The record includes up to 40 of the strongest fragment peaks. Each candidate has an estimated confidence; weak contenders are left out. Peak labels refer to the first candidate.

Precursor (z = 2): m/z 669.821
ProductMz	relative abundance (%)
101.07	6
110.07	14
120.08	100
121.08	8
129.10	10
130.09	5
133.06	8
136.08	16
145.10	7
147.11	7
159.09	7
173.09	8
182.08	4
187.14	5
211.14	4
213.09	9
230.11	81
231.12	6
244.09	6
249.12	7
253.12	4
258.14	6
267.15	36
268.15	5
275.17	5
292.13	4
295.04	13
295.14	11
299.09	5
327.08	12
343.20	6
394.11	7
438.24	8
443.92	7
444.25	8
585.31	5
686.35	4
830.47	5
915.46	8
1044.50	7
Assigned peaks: -
ID: no reliable match
Precursor neutral mass: 1337.627 Da

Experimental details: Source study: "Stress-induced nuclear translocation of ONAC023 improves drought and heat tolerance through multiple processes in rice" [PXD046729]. This sample is of Oryza sativa origin. The study asks how the rice NAC transcription factor ONAC023 is moved into the nucleus under drought and heat stress. Anti-FLAG immunoprecipitation followed by mass spectrometry was done on seedlings of a line overexpressing FLAG-tagged ONAC023 and on wild-type seedlings, after drought or heat stress, in two repeats, to find interacting proteins. The sample: strain: Zhonghua 11 (japonica); material: seedlings; extract: anti-FLAG immunoprecipitation, in-gel trypsin digest. The spectra were recorded on LTQ Orbitrap Velos. Fragment masses are of low resolution, good to about 0.5 m/z.